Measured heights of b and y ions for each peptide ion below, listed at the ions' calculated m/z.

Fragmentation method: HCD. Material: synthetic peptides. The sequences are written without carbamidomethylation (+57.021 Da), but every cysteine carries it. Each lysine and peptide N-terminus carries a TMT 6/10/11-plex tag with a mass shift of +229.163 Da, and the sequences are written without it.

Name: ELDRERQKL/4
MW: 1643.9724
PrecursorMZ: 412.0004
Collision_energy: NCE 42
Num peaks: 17
132.102 13 y1
343.528 6 b6³⁺
353.559 10 y6³⁺
359.213 100 b1
372.216 21 b4²⁺
386.214 6 b7³⁺
387.263 11 y4²⁺
391.902 7 y7³⁺
429.596 8 y8³⁺
436.737 9 b5²⁺
451.785 13 y5²⁺
472.297 26 b2
489.360 25 y2
514.788 22 b6²⁺
587.324 39 b3
617.418 8 y3
872.468 3 b5

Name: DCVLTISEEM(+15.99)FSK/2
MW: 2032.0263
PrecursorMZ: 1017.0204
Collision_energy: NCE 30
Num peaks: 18
345.197 100 b1
376.276 81 y1
463.308 53 y2
505.228 64 b2
604.296 93 b3
610.376 33 y3
717.380 89 b4
757.412 13 y4
818.428 71 b5
886.454 9 y5
931.512 55 b6
1015.497 8 y6
1102.529 28 y7
1147.587 15 b8
1215.613 7 y8
1276.629 18 b9
1316.661 11 y9
1429.745 5 y10

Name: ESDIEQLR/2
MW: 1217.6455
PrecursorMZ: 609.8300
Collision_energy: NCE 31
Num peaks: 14
175.119 47 y1
288.203 5 y2
359.213 22 b1
416.262 34 y3
446.245 4 b2
545.304 6 y4
561.272 100 b3
658.388 90 y5
674.356 33 b4
773.415 5 y6
803.398 45 b5
860.447 19 y7
931.457 35 b6
1044.541 18 b7

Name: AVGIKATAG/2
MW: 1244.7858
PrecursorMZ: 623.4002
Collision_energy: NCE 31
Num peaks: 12
301.207 89 b1
400.276 68 b2
457.297 21 b3
464.323 71 b5²⁺
499.842 100 b6²⁺
550.366 23 b7²⁺
570.381 31 b4
585.884 14 b8²⁺
676.419 44 y5
789.503 11 y6
846.525 74 y7
945.593 52 y8

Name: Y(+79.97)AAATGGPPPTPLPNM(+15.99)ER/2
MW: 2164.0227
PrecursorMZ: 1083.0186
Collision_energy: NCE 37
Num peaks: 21
175.119 45 y1
304.162 12 y2
451.197 5 y3
473.200 76 b1
544.237 54 b2
584.295 6 y10²⁺
615.274 82 b3
662.293 20 y5
686.311 68 b4
787.359 24 b5
844.380 30 b6
872.429 15 y7
901.402 100 b7
998.455 22 b8
1070.530 8 y9
1167.583 10 y10
1264.635 10 y11
1321.657 3 y12
1378.678 5 y13
1479.726 4 y14
1503.745 11 b13

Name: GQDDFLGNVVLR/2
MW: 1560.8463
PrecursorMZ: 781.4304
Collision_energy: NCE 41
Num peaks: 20
175.119 89 y1
287.192 21 b1
288.203 14 y2
415.250 14 b2
486.340 8 y4
530.277 39 b3
600.383 5 y5
645.304 100 b4
657.404 21 y6
770.488 12 y7
792.373 76 b5
905.457 21 b6
917.557 62 y8
962.478 32 b7
1032.584 32 y9
1076.521 54 b8
1147.611 12 y10
1175.589 11 b9
1274.658 3 b10
1275.669 5 y11

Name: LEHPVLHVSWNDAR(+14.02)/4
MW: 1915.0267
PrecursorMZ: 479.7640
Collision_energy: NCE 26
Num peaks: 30
189.135 9 y1
260.172 61 y2
305.182 29 b3²⁺
338.164 7 y5²⁺
343.254 4 b1
352.545 23 b7³⁺
375.199 17 y3
385.568 5 b8³⁺
403.242 16 b5²⁺
414.578 47 b9³⁺
431.214 5 y7²⁺
436.567 46 y11³⁺
459.784 28 b6²⁺
472.297 43 b2
476.605 6 b10³⁺
489.242 44 y4
525.267 4 y13³⁺
528.314 100 b7²⁺
552.961 25 b12³⁺
556.286 7 y9²⁺
577.848 14 b8²⁺
609.356 49 b3
621.364 23 b9²⁺
654.346 39 y11²⁺
675.321 42 y5
762.353 59 y6
805.477 4 b5
861.421 5 y7
918.561 15 b6
998.480 4 y8

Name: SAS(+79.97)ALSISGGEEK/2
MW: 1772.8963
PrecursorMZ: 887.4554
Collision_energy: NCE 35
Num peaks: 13
317.202 29 b1
376.276 100 y1
388.239 22 b2
505.318 25 y2
634.361 7 y3
691.382 10 y4
739.359 7 b5
748.404 23 y5
835.436 45 y6
948.520 14 y7
1035.552 23 y8
1148.636 10 y9
1219.673 9 y10

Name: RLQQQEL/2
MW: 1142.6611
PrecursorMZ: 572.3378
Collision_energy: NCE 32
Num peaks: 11
132.102 9 y1
261.145 4 y2
378.240 17 b4²⁺
386.271 6 b1
389.203 5 y3
442.269 39 b5²⁺
499.355 4 b2
506.790 100 b6²⁺
627.414 7 b3
755.473 8 b4
1012.574 3 b6

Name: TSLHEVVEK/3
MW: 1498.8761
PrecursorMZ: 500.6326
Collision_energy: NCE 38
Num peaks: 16
302.697 1 y3²⁺
334.700 60 b4²⁺
376.276 46 y1
399.221 100 b5²⁺
418.250 14 b2
448.756 23 b6²⁺
485.282 3 y6²⁺
498.290 2 b7²⁺
505.318 58 y2
531.334 20 b3
604.387 72 y3
668.393 12 b4
703.455 30 y4
797.435 7 b5
832.498 12 y5
896.504 1 b6

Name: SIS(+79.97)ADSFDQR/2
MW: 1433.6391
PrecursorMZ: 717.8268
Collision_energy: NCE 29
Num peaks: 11
175.119 9 y1
303.178 100 y2
317.202 8 b1
418.204 2 y3
430.286 7 b2
565.273 1 y4
652.305 23 y5
767.332 2 y6
783.349 4 b5
838.369 5 y7
1132.476 7 b8

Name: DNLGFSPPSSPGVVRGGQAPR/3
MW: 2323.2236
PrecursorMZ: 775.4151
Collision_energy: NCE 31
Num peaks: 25
175.119 18 y1
272.172 9 y2
343.209 4 y3
345.197 32 b1
459.240 17 b2
547.315 13 y11²⁺
572.324 27 b3
585.310 15 y6
590.831 7 y12²⁺
629.346 22 b4
682.873 7 y14²⁺
731.400 77 y15²⁺
741.411 4 y7
776.414 45 b5
848.450 21 y17²⁺
863.446 100 b6
870.468 8 b15²⁺
876.961 72 y18²⁺
933.503 24 y19²⁺
990.524 61 y20²⁺
991.518 26 b18²⁺
1027.037 21 b19²⁺
1075.563 18 b20²⁺
1144.584 5 b9
1231.616 13 b10

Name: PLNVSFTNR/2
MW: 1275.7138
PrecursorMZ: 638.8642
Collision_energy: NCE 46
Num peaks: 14
175.119 89 y1
289.162 14 y2
327.223 4 b1
390.210 9 y3
440.307 41 b2
537.278 9 y4
554.350 100 b3
624.310 15 y5
653.418 31 b4
723.378 7 y6
740.450 30 b5
837.421 6 y7
887.519 4 b6
950.505 6 y8